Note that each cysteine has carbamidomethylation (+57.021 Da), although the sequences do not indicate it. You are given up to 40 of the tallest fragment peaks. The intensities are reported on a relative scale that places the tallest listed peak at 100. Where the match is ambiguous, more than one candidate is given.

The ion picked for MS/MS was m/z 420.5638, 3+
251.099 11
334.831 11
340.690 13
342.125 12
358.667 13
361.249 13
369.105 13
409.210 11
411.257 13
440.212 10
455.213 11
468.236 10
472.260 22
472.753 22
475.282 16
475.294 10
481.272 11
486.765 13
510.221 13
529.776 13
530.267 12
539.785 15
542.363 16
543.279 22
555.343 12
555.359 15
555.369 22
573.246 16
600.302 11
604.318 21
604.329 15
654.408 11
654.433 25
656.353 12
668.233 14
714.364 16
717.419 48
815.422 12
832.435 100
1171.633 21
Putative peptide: ALDKDLENTLK [firm, 99%]
PTMs: none
Molecular formula: C54H94N14O20
Theoretical neutral mass: 1258.6769 Da
Mass error: -5.8 ppm
Intensity explained: 42%
Source protein: ATP synthase subunit alpha (atpA, Q9A2V7)
Taxon: Caulobacter vibrioides
Observed mass: 1258.670 Da
Identified fragments:
251.099 11 n/a
334.831 11 n/a
340.690 13 n/a
342.125 12 n/a
358.667 13 n/a
361.249 13 y3
369.105 13 n/a
409.210 11 n/a
411.257 13 n/a
440.212 10 n/a
455.213 11 n/a
468.236 10 n/a
472.260 22 y8-NH3^2
472.753 22 n/a
475.282 16 y4
475.294 10 n/a
481.272 11 n/a
486.765 13 n/a
510.221 13 n/a
529.776 13 y9-NH3^2
530.267 12 n/a
539.785 15 n/a
542.363 16 n/a
543.279 22 b5
555.343 12 n/a
555.359 15 n/a
555.369 22 n/a
573.246 16 n/a
600.302 11 n/a
604.318 21 n/a
604.329 15 y5
654.408 11 n/a
654.433 25 n/a
656.353 12 b6
668.233 14 n/a
714.364 16 n/a
717.419 48 y6
815.422 12 y7-NH3
832.435 100 y7
1171.633 21 y10-NH3

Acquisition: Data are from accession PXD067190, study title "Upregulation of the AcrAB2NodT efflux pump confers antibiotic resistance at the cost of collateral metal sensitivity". This one is from Caulobacter vibrioides. Conditions of this sample: material: whole cells (total protein fraction). The protein sample was treated with trypsin for digestion. Instrument used: timsTOF Pro.